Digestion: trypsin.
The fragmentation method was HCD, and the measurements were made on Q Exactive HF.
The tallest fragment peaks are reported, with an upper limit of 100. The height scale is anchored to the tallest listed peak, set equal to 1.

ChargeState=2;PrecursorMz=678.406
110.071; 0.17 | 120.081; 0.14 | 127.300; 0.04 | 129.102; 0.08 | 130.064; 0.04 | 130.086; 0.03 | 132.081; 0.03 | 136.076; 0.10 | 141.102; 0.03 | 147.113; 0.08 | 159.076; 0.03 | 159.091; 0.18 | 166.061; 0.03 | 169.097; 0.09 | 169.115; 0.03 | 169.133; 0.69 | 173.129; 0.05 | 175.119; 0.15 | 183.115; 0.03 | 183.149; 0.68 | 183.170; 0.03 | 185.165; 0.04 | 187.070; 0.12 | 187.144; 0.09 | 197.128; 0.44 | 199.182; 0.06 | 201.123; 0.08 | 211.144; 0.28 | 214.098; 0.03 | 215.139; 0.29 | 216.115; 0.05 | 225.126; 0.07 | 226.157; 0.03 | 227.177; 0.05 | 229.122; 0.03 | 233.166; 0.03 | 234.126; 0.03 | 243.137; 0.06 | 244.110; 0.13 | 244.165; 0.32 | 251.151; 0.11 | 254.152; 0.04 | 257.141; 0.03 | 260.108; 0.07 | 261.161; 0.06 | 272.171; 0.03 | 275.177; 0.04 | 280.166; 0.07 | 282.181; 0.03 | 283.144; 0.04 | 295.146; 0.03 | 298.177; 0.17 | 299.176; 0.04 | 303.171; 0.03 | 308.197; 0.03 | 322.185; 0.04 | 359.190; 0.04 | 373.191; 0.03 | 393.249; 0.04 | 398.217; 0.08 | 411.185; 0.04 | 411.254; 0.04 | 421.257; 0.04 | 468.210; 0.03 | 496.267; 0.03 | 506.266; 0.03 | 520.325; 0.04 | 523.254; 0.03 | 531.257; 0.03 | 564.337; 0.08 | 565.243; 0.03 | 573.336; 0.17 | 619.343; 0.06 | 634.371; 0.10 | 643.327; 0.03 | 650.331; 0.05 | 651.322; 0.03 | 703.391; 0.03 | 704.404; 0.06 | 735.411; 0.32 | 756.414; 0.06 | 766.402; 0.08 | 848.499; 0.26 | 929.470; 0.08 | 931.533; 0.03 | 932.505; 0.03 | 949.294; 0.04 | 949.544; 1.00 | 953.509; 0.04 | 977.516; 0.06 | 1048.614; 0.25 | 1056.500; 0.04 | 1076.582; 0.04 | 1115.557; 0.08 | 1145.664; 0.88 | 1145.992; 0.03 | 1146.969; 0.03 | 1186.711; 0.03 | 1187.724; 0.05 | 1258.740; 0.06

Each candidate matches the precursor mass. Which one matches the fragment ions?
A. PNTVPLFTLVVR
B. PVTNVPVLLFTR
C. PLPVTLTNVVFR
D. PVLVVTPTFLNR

C fits best. Count the b and y ions that match: 2 for A, 4 for B, 14 for C and 3 for D.

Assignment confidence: confident, 99%
Peaks accounted for: 120.081: F immonium, 169.133: internal-PV-CO, 173.129: internal-VT-CO, 175.119: y1, 183.149: a2, 187.144: internal-TL-CO, 197.128: internal-PV, 201.123: internal-VT, 211.144: b2, 215.139: internal-TL, 280.166: internal-PVT-H2O, 298.177: internal-PVT, 308.197: b3, 322.185: y2, 421.257: y3, 520.325: y4, 564.337: y10-H2O++, 573.336: y10++, 634.371: y5, 735.411: y6, 848.499: y7, 931.533: y8-H2O, 932.505: y8-NH3, 949.544: y8, 1048.614: y9, 1145.664: y10, 1258.740: y11